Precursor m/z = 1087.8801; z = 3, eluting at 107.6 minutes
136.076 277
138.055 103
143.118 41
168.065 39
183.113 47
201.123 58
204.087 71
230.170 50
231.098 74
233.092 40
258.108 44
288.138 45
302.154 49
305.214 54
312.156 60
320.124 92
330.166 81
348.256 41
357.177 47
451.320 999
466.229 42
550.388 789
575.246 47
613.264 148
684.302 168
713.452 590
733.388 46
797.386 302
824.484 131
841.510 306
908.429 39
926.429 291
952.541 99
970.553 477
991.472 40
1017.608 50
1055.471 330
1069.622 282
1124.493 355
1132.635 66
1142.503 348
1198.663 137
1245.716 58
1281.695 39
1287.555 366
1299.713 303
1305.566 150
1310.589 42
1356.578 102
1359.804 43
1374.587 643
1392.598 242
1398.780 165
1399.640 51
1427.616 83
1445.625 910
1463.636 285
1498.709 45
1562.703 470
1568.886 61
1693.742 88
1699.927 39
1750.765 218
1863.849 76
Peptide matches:
1) M[Oxidation]PDGPVALEESYSAVMGIVTEVEQYVK[TMTpro] - toss-up, 50%
2) PM[Oxidation]DGPVALEESYSAVMGIVTEVEQYVK[TMTpro] - long shot, 20%
3) MP[Oxidation]DGPVALEESYSAVMGIVTEVEQYVK[TMTpro] - long shot, 15%
4) MPDGP[Oxidation]VALEESYSAVMGIVTEVEQYVK[TMTpro] - long shot, 15%
Identified fragments under the best match: 136.076 imm. Y; 183.113 internal VT-H2O; 201.123 internal VT; 231.098 internal TE; 258.108 internal EQ; 288.138 internal VMG; 302.154 internal AVM; 305.214 tag ion; 312.156 internal VTE-H2O; 330.166 internal VTE; 357.177 internal VEQ; 451.320 y1; 466.229 internal PDGPV; 550.388 y2; 613.264 b6; 684.302 b7; 713.452 y3; 733.388 b8-CH4SO; 797.386 b8; 824.484 y4-NH3; 841.510 y4; 926.429 b9; 952.541 y5-H2O; 970.553 y5; 991.472 b10-CH4SO; 1055.471 b10; 1069.622 y6; 1124.493 b11-H2O; 1142.503 b11; 1198.663 y7; 1281.695 y8-H2O; 1287.555 b12-H2O; 1299.713 y8; 1305.566 b12; 1374.587 b13-H2O; 1392.598 b13; 1398.780 y9; 1399.640 b14-CH4SO; 1445.625 b14-H2O; 1463.636 b14; 1498.709 b15-CH4SO; 1562.703 b15; 1568.886 y11; 1693.742 b16; 1699.927 y12; 1750.765 b17; 1863.849 b18

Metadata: Sample from Rattus norvegicus. Experimental condition: material: hippocampus; time: young adult (8 weeks old at start); tmt mix: ethanol gavage and water gavage rats; fraction: 21. Digestion was done with trypsin. Spectra were acquired on Q Exactive HF.